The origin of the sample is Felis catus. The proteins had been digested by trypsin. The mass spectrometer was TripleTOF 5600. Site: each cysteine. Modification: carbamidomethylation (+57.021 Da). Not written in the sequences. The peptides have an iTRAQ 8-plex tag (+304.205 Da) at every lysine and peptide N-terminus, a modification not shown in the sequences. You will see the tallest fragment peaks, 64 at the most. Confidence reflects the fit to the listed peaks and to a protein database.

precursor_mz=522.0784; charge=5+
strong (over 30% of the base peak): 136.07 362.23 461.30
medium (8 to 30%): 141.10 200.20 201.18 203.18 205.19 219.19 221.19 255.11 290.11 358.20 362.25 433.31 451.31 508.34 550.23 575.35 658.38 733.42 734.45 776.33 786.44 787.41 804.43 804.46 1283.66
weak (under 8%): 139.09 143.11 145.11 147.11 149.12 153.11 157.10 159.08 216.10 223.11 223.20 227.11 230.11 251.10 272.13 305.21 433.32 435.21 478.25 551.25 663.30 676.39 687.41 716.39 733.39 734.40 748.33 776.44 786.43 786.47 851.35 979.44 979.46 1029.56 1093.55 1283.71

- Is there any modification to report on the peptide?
  No modifications to list.

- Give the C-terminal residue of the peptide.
  That is lysine (K).

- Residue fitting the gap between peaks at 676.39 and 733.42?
  It works out to 57.03, which fits glycine (G) (residue mass 57.02).

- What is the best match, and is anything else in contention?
  - GVNTGAVGSYIYDRDPEGK (0.99)

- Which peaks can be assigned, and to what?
  immonium Y	136.07
b1	362.23
b2	461.30
internal-YDRD	550.23
b3	575.35
b6-H2O	786.44
b5	733.42
y8	1283.66
b6	804.46
y2	508.34
a2	433.31
y1	451.31
b4-H2O	658.38
b6-NH3	787.41
internal-SY-CO	223.11
b5-NH3	716.39
internal-TG	159.08
internal-TGA	230.11
b9-H2O	1029.56
b4	676.39
internal-NT	216.10
internal-VG	157.10
internal-SY	251.10
internal-DR	272.13

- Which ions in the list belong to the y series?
  y1, y2 and y8.

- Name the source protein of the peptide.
  Cysteine-rich protein 2 (CRIP2, A0ABI7X408), residues 178 to 196.

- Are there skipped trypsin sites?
  Number missed: 1, directly after R14.

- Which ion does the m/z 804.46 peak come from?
  That peak, m/z 804.46, is b6: the first 6 residues (GVNTGA), charge 1+.